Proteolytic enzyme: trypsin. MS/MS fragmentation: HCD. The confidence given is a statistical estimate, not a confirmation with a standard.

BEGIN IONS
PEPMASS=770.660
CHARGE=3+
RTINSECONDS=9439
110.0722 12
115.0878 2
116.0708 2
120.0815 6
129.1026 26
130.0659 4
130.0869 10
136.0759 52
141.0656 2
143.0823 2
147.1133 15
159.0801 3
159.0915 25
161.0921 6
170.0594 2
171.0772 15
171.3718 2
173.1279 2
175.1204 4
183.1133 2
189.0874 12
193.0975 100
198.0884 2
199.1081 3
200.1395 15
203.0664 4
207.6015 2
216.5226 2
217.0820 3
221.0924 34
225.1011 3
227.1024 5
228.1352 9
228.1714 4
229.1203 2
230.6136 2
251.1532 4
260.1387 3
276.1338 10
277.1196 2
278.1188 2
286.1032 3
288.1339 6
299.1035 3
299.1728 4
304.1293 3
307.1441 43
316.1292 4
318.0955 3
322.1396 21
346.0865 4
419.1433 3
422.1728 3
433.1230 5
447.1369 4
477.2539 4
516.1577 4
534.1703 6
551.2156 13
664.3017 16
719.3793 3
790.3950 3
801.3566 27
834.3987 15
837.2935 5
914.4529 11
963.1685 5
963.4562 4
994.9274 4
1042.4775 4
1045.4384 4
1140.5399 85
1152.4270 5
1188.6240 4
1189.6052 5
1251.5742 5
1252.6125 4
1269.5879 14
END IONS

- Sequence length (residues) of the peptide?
  Number of residues: 19.

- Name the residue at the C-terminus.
  Lysine [K].

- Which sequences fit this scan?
  - GYTSDDDTWEPEIHLEDC(cam)K, 99%

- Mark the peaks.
  110.0722 is imm. H, 129.1026 is y(1)-H2O, 130.0869 is y(1)-NH3, 136.0759 is imm. Y, 147.1133 is y(1), 159.0915 is imm. W, 161.0921 is internal TS-CO, 171.0772 is internal TS-H2O, 189.0874 is internal TS, 193.0975 is a(2), 199.1081 is internal EP-CO, 203.0664 is internal SD, 217.0820 is internal DT, 221.0924 is b(2), 227.1024 is internal EP, 251.1532 is internal IH, 260.1387 is internal TW-CO, 288.1339 is internal TW, 304.1293 is b(3)-H2O, 307.1441 is y(2), 316.1292 is internal WE, 318.0955 is internal SDD, 322.1396 is b(3), 346.0865 is internal DDD, 419.1433 is internal TSDD, 422.1728 is y(3), 433.1230 is internal SDDD, 447.1369 is internal DDDT, 551.2156 is y(4), 664.3017 is y(5), 719.3793 is internal PEIHLE, 801.3566 is y(6), 837.2935 is b(8)-H2O, 914.4529 is y(7), 994.9274 is y(16)²⁺, 1045.4384 is y(17)²⁺, 1140.5399 is y(9), 1152.4270 is b(10)-H2O, 1251.5742 is y(10)-H2O, 1269.5879 is y(10)

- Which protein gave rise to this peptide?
  M-phase phosphoprotein 8 (MPHOSPH8, Q99549), residues 82 to 100.

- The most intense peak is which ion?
  m/z 193.0975 corresponds to a(2), i.e. the first 2 residues (GY), charge 1+, minus CO.

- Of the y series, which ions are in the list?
  y1, y2, y3, y4, y5, y6, y7, y9, y10, y16 and y17.